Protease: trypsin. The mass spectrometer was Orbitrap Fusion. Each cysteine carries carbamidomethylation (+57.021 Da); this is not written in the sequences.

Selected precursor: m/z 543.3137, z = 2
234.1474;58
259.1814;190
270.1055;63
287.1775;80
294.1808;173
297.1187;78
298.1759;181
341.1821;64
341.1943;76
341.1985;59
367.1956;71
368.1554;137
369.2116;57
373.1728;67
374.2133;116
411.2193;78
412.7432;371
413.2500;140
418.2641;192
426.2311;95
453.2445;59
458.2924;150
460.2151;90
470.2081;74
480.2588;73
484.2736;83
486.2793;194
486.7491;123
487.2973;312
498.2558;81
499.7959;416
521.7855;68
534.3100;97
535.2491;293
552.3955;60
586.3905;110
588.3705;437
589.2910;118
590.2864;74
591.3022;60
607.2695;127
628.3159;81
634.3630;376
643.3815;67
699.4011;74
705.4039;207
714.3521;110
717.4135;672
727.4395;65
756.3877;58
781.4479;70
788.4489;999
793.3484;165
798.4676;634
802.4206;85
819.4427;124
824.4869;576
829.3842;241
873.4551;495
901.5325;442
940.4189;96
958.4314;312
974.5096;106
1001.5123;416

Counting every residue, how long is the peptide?
11 residues long.

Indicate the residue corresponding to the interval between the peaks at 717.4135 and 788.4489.
A difference of 71.0354 is observed; it matches alanine (A), residue mass 71.0371.

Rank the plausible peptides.
SPLAEGILASK (prob. 99%)

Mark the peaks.
234.15	y2
298.18	b3
369.21	b4
418.26	y4
498.26	b5
499.80	y10++
534.31	precursor-H2O++
588.37	y6
699.40	y7-H2O
717.41	y7
781.45	b8
788.45	y8
901.53	y9

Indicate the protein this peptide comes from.
protein-tyrosine-phosphatase (SAMN02927916_3087, A0ABY0LW94, Flavobacterium anhuiense), residues 16 to 26 (shared; other genes: 2).